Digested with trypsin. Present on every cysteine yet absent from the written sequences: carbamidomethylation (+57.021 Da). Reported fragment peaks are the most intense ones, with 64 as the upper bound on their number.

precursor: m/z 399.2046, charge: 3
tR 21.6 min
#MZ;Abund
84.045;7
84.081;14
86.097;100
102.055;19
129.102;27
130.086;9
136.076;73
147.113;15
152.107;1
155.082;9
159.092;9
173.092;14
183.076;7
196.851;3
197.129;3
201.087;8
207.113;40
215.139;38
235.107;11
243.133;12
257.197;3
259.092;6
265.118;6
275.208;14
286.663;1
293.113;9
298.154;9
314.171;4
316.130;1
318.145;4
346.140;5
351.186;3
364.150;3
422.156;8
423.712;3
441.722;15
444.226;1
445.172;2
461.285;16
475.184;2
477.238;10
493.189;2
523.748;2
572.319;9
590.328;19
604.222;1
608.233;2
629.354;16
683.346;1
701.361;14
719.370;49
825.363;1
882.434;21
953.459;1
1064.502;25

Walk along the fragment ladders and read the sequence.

The precursor at m/z 399.2046 with charge 3+ has a neutral mass of 1194.592 Da.

y series, C-terminal end first, starting from the mass of water plus a proton (19.018):
y1 147.113: +128.095 = K
y2 275.208: +128.095 = K
y3 461.285: +186.077 = W
y4 590.328: +129.043 = E
y5 719.370: +129.042 = E
y6 882.434: +163.064 = Y
From the last y ion to the intact peptide (MH+): 313.17 = a gap, left open

b series read N-terminus first; origin at a proton (1.007):
b2 243.133: +242.126 = possibly E + L/I, or K + N (order not shown)
b3 314.171: +71.038 = A
b4 477.238: +163.067 = Y

Combined: [gap 242.126]AYEEWKK. These steps give only the mass of each gap.

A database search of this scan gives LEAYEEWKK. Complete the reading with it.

The gap of 242.126 is LE, calculated 242.127.
Whole peptide: calculated 1194.592 Da, measured 1194.592.

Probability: 99%
Ions assigned: 84.045 imm E-H2O, 84.081 imm K-NH3, 86.097 imm L/I, 102.055 imm E, 129.102 y1-H2O, 130.086 y1-NH3, 136.076 imm Y, 147.113 y1, 159.092 imm W, 173.092 int EA-CO, 183.076 int EA-H2O, 201.087 int EA, 207.113 int AY-CO, 215.139 a2, 235.107 int AY, 243.133 b2, 257.197 y2-H2O, 259.092 int EE, 265.118 int YE-CO, 275.208 y2, 286.663 y4-H2O 2+, 293.113 int YE, 314.171 b3, 316.130 int EW, 346.140 int EAY-H2O, 351.186 y5-H2O 2+, 364.150 int EAY, 422.156 int YEE, 441.722 y6 2+, 444.226 int EWK, 445.172 int EEW, 461.285 y3, 477.238 b4, 493.189 int EAYE, 572.319 y4-H2O, 590.328 y4, 608.233 int YEEW, 701.361 y5-H2O, 719.370 y5, 882.434 y6, 1064.502 y8-H2O